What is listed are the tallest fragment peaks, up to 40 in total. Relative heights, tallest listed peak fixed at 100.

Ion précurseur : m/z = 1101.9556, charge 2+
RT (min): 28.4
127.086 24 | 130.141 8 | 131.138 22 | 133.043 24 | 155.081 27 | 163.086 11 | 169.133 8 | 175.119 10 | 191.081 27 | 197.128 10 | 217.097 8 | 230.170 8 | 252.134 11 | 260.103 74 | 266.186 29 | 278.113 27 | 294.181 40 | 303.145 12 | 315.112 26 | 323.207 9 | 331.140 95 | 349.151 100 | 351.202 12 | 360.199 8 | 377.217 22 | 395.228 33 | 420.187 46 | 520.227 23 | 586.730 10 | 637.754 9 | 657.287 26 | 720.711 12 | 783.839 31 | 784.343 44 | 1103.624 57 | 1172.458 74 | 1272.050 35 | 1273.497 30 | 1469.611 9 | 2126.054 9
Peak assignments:
175.119,y1+ +R
360.199,y3+ +GQ
520.227,y4+ +C(cam)
657.287,y5+ +H
1172.458,y9+
586.730,y9++
1273.497,y10+ +T
1469.611,y12+ +PV
783.839,y13++ +P
191.081,b1+ +(carb)-F
278.113,b2+ +S
349.151,b3+ +A
420.187,b4+ +A
260.103,b2-H2O+
331.140,b3-H2O+
163.086,a1+
127.086,int(GP-CO)
155.081,int(GP)
169.133,int(PV-CO)
197.128,int(PV)
252.134,int(GPP)
294.181,int(PPV)
315.112,int(C(cam)GP)
351.202,int(GPPV)
395.228,int(PPVT)
133.043,Imm-C(cam)
784.343,y13++ iso1
Best hit: (carb)-FSAAC(cam)GPPVTPEC(cam)EHC(cam)GQR
Reliability: very strong
PTMs: carbamylation on the N-terminus, carbamidomethylation on C5, carbamidomethylation on C13 and carbamidomethylation on C16
Molecular formula: C89H135N29O31S3
Calculated mass: 2201.9041 Da
Error: -3.4 ppm
Share of listed intensity explained: 78%
Bonds covered: 12 of 18
Protein: tRNA (guanine(26)-N(2))-dimethyltransferase (TRMT1, Q9NXH9)
Position in protein: 372-390

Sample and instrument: Sample species: Homo sapiens. Human lung cancer cell line U1810 was transfected with a miR-372-3p mimic (AAGUGC seed motif) or a control siRNA, in biological triplicate. Proteome changes were measured by TMT-10plex labelling with HiRIEF fractionation to find targets of AAGUGC-microRNAs. Recorded for this sample: strain: U1810; material: lung cancer cell line cells; time: 32 h after transfection; method: TMT-10plex, HiRIEF, Q Exactive. Enzyme: trypsin. Fragmentation type: HCD.